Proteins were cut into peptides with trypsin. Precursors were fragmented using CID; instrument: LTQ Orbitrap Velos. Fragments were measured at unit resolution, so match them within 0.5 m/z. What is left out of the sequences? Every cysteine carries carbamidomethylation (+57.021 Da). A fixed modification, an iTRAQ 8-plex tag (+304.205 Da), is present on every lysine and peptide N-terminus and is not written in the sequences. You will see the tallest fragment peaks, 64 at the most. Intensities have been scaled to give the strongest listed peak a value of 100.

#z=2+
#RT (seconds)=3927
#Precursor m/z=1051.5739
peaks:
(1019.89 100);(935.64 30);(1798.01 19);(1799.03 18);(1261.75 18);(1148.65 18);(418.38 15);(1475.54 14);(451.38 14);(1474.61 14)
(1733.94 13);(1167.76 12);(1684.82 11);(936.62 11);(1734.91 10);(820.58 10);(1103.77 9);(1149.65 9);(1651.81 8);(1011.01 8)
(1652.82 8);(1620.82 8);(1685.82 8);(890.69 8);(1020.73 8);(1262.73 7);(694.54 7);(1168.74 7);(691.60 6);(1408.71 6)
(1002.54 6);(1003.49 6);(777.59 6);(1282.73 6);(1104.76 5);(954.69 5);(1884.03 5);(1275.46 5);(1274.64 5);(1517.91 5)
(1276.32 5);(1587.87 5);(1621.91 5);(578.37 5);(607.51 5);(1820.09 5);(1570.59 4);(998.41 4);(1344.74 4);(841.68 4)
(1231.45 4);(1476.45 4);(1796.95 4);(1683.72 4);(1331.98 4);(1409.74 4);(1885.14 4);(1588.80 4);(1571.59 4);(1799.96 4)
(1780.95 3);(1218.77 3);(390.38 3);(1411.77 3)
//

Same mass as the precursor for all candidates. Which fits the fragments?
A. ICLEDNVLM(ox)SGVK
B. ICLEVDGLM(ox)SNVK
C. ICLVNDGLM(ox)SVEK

The answer is A.

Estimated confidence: 99%
Peak assignments:
451.38 y1
607.51 y3
694.54 y4
841.68 y5
954.69 y6
1167.76 y8
1282.73 y9
1411.77 y10
1684.82 y12
418.38 b1
578.37 b2
691.60 b3
820.58 b4
935.64 b5
1148.65 b7
1261.75 b8
1408.71 b9
1651.81 b12
390.38 a1
1149.65 b7 M+1
1168.74 y8 M+1
1262.73 b8 M+1
1409.74 b9 M+1
1652.82 b12 M+1
1685.82 y12 M+1